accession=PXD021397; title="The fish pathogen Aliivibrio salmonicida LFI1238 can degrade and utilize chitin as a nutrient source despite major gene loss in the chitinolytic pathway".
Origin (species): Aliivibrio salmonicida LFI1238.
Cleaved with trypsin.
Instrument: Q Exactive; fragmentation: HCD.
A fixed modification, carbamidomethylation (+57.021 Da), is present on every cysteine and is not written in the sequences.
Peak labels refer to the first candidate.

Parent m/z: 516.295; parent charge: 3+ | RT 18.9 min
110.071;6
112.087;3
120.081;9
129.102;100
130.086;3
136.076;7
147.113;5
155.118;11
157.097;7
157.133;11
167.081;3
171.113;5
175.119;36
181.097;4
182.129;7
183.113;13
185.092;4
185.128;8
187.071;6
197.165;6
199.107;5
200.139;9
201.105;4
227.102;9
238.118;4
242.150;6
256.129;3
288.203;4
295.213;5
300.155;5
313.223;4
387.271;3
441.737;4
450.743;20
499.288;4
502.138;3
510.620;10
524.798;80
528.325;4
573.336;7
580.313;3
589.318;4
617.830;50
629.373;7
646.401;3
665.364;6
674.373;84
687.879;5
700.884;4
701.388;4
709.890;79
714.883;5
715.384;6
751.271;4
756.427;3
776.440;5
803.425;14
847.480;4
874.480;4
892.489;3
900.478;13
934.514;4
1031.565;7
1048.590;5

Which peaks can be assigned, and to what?
y12^2+	674.373
y9^2+	524.798
y13^2+	709.890
y11^2+	617.830
y1	175.119
b2-NH3	183.113
int(AL-CO)	157.133
parent-NH3^3+	510.620
imm(F)	120.081
b2	200.139
int(EP)	227.102
int(AL)	185.128
y5-NH3	629.373
int(PS-CO)	157.097
y9-NH3	1031.565
b2-H2O	182.129
int(ALG)	242.150
int(GE)	187.071
b7-H2O	665.364
y6-NH3	776.440
int(EP-CO)	199.107
y9	1048.590
int(LG)	171.113
int(LGE)	300.155
b3-H2O	295.213
b3	313.223
int(PS)	185.092
y10^2+	589.318
b5	499.288
y13-H2O^2+ isotope	701.388
int(PSA-H2O)	238.118
y13-H2O^2+	700.884
y8-NH3	934.514
y7-NH3	847.480
y4-NH3	528.325
int(PS-H2O)	167.081
imm(R-NH3)	112.087
int(PSA)	256.129
y10-H2O^2+	580.313
y5	646.401

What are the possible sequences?
KALGEPSAFTTLRR
Assignment confidence: 99%

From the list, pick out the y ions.
y1, y5, y9, y10, y11, y12 and y13.